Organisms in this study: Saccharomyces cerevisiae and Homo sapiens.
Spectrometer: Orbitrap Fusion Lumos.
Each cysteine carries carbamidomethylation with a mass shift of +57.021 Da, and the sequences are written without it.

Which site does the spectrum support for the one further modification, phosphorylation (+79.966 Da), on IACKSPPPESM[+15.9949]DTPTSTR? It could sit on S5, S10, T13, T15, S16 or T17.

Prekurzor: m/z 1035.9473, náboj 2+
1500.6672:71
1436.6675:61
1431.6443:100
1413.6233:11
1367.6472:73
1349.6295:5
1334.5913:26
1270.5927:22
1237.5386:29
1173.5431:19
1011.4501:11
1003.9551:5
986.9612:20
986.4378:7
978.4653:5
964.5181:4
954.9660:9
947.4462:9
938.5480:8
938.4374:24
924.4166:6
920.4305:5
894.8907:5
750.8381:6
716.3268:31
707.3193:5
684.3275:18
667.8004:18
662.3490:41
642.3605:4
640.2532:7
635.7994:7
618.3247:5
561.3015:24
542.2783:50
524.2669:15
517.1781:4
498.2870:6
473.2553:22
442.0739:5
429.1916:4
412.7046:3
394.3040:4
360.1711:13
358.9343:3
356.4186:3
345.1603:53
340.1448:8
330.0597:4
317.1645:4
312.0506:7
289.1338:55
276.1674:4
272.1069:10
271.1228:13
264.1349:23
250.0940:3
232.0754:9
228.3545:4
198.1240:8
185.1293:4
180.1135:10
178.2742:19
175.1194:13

y(13)++ at 716.3268, y(11)+ at 1237.5386 and y(13)+ at 1431.6443 will fit S5 but will not fit S10. Placement on S5 fits y(6)+ at 662.3490, y(13)++ at 716.3268 and y(13)+ at 1431.6443; placement on T13 does not. Putting the modification on S5 matches y(6)+ at 662.3490, y(13)++ at 716.3268 and y(13)+ at 1431.6443; putting it on T15 does not. The modification is on S5: IACKS[+79.9663]PPPESM[+15.9949]DTPTSTR.

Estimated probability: 99%
Ion assignments:
* 175.1194 = y(1)+
* 185.1293 = b(2)+
* 232.0754 = int(AC)
* 276.1674 = y(2)+
* 289.1338 = int(CK)
* 317.1645 = a(3)+
* 345.1603 = b(3)+
* 360.1711 = int(ACK)
* 473.2553 = b(4)+
* 542.2783 = b(5)-H3PO4+
* 561.3015 = y(5)+
* 635.7994 = y(12)-CH4SO++
* 640.2532 = b(5)+
* 662.3490 = y(6)+
* 667.8004 = y(12)++
* 684.3275 = y(13)-CH4SO++
* 707.3193 = y(13)-H2O++
* 716.3268 = y(13)++
* 750.8381 = y(14)-H3PO4++
* 924.4166 = y(8)+
* 947.4462 = y(9)-CH4SO+
* 986.9612 = precursor-H3PO4++
* 1003.9551 = precursor-CH4SO++
* 1011.4501 = y(9)+
* 1173.5431 = y(11)-CH4SO+
* 1237.5386 = y(11)+
* 1270.5927 = y(12)-CH4SO+
* 1334.5913 = y(12)+
* 1367.6472 = y(13)-CH4SO+
* 1413.6233 = y(13)-H2O+
* 1431.6443 = y(13)+
* 1500.6672 = y(14)-H3PO4+